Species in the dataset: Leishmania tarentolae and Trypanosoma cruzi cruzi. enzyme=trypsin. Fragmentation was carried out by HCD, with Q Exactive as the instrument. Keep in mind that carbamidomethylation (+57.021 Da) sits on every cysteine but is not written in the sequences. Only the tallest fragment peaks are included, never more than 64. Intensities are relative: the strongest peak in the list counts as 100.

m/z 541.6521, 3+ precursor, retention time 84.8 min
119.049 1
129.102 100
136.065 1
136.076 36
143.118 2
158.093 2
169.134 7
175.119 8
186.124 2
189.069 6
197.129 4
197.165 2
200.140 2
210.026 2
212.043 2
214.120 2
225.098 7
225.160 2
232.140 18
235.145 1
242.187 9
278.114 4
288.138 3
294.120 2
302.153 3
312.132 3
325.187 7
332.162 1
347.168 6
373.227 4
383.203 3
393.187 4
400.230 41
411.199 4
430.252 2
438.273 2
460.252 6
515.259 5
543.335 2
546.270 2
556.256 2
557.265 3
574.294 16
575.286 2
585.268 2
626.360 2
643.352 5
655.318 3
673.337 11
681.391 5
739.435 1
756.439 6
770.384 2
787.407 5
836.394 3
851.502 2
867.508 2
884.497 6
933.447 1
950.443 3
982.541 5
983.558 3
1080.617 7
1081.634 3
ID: LKMGLPVQLKDPQR
Probability: 99%
Other possibilities: n/a
Molecular formula: C72H127N21O19S; Monoisotopic mass: 1621.9338 Da; Mass error: +0.4 ppm; Explained intensity: 30%; Cleavages seen: 11 of 13; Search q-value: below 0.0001; Source protein: Kinteoplast poly(A) polymerase complex 1 subunit (LtaPh_3228700, A0A640KPE5); Location: 162-175
What each peak is: 175.119 -> y(1)+ +R, 400.230 -> y(3)+ +PQ, 515.259 -> y(4)+ +D, 643.352 -> y(5)+ +K, 756.439 -> y(6)+ +L, 884.497 -> y(7)+ +Q, 983.558 -> y(8)+ +V, 1080.617 -> y(9)+ +P, 242.187 -> b(2)+ +LK, 373.227 -> b(3)+ +M, 430.252 -> b(4)+ +G, 543.335 -> b(5)+ +L, 867.508 -> b(8)+ +PVQ, 158.093 -> y(1)-NH3+, 383.203 -> y(3)-NH3+, 225.160 -> b(2)-NH3+, 302.153 -> internal-MGL, 325.187 -> internal-PVQ, 438.273 -> internal-LPVQ, 681.391 -> internal-PVQLKD
Looks chimeric with: SHSVYVYNVNLDGR, 3+, precursor 541.60. Ions: 225.098 -> b(2)+, 232.140 -> y(2)+, 312.132 -> b(3)+, 347.168 -> y(3)+, 411.199 -> b(4)+, 460.252 -> y(4)+, 574.294 -> y(5)+, 787.407 -> y(7)+, 836.394 -> b(7)+, 950.443 -> b(8)+